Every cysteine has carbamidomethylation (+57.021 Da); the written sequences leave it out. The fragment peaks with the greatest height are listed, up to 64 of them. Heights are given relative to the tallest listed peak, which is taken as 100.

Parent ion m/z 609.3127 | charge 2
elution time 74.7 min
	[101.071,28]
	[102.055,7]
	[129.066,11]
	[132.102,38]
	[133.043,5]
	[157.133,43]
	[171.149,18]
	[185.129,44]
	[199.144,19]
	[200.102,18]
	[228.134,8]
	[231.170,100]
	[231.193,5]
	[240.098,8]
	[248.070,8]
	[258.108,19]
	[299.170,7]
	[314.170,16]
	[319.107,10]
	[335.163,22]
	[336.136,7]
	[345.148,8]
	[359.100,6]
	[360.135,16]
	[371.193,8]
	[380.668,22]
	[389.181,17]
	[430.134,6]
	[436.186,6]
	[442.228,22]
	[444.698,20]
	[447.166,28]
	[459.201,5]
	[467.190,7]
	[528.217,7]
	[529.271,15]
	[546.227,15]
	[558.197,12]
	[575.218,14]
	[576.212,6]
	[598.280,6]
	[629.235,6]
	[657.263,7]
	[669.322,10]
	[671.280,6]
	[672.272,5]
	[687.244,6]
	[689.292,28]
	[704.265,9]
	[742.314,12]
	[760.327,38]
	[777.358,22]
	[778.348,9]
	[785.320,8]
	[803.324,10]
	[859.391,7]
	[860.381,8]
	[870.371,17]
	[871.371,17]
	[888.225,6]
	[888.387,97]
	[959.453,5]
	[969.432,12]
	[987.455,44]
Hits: {"ALEQSCAQVVL": "near certain, 99%"}
Elemental formula: C51H88N14O18S
Calculated monoisotopic mass: 1216.6122 Da
Explained intensity: 69%
Protein: Fascin (FSCN1, Q16658)
Location: 255-265
Protein's organism: Homo sapiens
Annotated peaks:
m/z 132.102: y1+
m/z 231.170: y2+
m/z 185.129: b2+
m/z 314.170: b3+
m/z 442.228: b4+
m/z 689.292: b6+
m/z 760.327: b7+
m/z 888.387: b8+
m/z 987.455: b9+
m/z 671.280: b6-H2O+
m/z 672.272: b6-NH3+
m/z 742.314: b7-H2O+
m/z 870.371: b8-H2O+
m/z 157.133: a2+
m/z 171.149: int VV-CO
m/z 199.144: int VV
m/z 200.102: int AQ
m/z 228.134: int QV
m/z 240.098: int EQ-H2O
m/z 248.070: int SC
m/z 258.108: int EQ
m/z 299.170: int AQV
m/z 319.107: int SCA
m/z 360.135: int CAQ
m/z 371.193: int LEQ
m/z 447.166: int QSCA
m/z 459.201: int CAQV
m/z 101.071: immonium Q
m/z 102.055: immonium E
m/z 133.043: immonium C(cam)
m/z 871.371: b8-H2O+ M+1

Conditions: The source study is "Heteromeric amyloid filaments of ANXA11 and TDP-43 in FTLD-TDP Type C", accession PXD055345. The biological source of the sample is Homo sapiens. The sample: material: prefrontal cortex, sarkosyl-insoluble filament extract; clinical group: FTLD-TDP type C; extract: sarkosyl-insoluble, chymotrypsin digest; fraction: 1. Enzyme used for proteolysis: chymotrypsin. Spectra were acquired by HCD fragmentation; the instrument was Q Exactive Plus.